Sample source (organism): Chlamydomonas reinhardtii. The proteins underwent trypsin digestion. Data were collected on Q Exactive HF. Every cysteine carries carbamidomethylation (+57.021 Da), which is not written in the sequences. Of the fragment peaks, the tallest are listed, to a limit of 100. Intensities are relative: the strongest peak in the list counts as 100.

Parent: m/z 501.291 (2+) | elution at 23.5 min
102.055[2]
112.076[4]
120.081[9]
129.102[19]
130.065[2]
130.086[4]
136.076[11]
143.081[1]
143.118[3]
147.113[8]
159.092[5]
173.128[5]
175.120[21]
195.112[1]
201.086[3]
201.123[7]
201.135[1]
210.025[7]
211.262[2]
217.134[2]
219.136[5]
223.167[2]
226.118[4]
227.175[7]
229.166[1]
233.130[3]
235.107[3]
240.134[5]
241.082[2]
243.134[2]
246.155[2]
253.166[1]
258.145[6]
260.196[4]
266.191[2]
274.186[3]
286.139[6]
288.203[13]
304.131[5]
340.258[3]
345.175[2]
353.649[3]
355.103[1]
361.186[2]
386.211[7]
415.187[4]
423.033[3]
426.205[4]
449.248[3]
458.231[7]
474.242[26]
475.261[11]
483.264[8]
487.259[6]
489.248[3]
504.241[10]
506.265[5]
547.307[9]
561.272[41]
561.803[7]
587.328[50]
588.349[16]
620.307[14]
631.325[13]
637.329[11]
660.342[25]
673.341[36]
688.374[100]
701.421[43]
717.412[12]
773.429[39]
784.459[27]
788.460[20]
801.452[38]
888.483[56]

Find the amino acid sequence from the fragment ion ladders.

Precursor m/z = 501.291, charge = 2+, neutral mass = 1000.567 Da.

y series, reading in from the C-terminus, initial value water plus a proton (19.018):
y1 175.120: +156.102 = R
y(n) 474.242: +299.122 = a gap that this step does not resolve
y(n) 587.328: +113.086 = L/I
y(n) 688.374: +101.046 = T
y(n) 801.452: +113.078 = L/I
y(n) 888.483: +87.031 = S
From the final y ion to the full peptide (MH+): 113.09 = L/I

Sequence with mass gaps: LSLTL{299.122}R. I and L are not distinguished.

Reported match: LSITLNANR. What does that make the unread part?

- NAN: calculated 299.123, observed 299.122
Total: 1000.567 Da calculated, 1000.567 Da from the precursor.

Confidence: 99%
Peak identities: y1 175.120, y4 474.242, y5 587.328, y6 688.374, y7 801.452, y8 888.483, b2 201.123, a2 173.128